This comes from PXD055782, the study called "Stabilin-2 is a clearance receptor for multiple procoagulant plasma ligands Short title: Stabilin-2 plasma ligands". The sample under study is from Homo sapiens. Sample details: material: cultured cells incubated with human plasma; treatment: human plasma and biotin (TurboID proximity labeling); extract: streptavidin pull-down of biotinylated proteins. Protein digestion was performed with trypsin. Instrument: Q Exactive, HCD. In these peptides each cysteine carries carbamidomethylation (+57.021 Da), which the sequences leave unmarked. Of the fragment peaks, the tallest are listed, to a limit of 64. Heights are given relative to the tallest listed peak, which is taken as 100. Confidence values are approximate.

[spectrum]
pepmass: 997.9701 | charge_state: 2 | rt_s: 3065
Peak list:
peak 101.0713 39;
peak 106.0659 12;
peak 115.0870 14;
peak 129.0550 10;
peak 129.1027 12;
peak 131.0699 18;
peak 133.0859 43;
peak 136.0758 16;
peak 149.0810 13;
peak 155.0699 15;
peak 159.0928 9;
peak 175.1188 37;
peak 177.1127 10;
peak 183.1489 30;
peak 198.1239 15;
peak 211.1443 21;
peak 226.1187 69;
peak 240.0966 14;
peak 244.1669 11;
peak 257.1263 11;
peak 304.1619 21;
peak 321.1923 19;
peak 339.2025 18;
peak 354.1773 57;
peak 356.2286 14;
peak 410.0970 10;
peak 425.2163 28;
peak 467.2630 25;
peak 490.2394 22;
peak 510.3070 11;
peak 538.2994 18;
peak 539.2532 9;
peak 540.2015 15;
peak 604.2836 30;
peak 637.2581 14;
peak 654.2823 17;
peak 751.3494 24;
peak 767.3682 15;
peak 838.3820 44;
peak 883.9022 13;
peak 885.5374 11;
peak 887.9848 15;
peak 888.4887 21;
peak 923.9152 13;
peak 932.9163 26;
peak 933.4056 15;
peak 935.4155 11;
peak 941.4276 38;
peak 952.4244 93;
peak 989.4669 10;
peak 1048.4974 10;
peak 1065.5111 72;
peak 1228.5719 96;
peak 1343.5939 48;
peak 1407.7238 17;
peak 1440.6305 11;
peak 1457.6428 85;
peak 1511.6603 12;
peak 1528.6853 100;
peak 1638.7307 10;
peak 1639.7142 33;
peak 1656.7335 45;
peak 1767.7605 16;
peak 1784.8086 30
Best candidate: LPQQANDYLNSFNWER
Estimated confidence: 99%
Calculated monoisotopic mass: 1993.9282 Da
Mass error: -1.3 ppm
Protein: Apolipoprotein B-100 (APOB, P04114)
Neutral mass: 1993.926 Da
Order not fixed by the main ion series: none
Fragment assignments: 101.0713 is imm Q | 136.0758 is imm Y | 159.0928 is imm W | 175.1188 is y1 | 183.1489 is a2 | 198.1239 is internal-PQ-CO | 211.1443 is b2 | 226.1187 is internal-PQ | 257.1263 is internal-QQ | 304.1619 is y2 | 321.1923 is b3-H2O | 339.2025 is b3 | 354.1773 is internal-PQQ | 425.2163 is internal-PQQA | 467.2630 is b4 | 490.2394 is y3 | 510.3070 is a5 | 538.2994 is b5 | 539.2532 is internal-PQQAN | 604.2836 is y4 | 654.2823 is internal-PQQAND | 751.3494 is y5 | 767.3682 is b7 | 838.3820 is y6 | 883.9022 is y14-H2O++ | 932.9163 is y15-NH3++ | 941.4276 is y15++ | 952.4244 is y7 | 989.4669 is p-NH3++ | 1048.4974 is y8-NH3 | 1065.5111 is y8 | 1228.5719 is y9 | 1343.5939 is y10 | 1440.6305 is y11-NH3 | 1457.6428 is y11 | 1511.6603 is y12-NH3 | 1528.6853 is y12 | 1638.7307 is y13-H2O | 1639.7142 is y13-NH3 | 1656.7335 is y13 | 1767.7605 is y14-NH3 | 1784.8086 is y14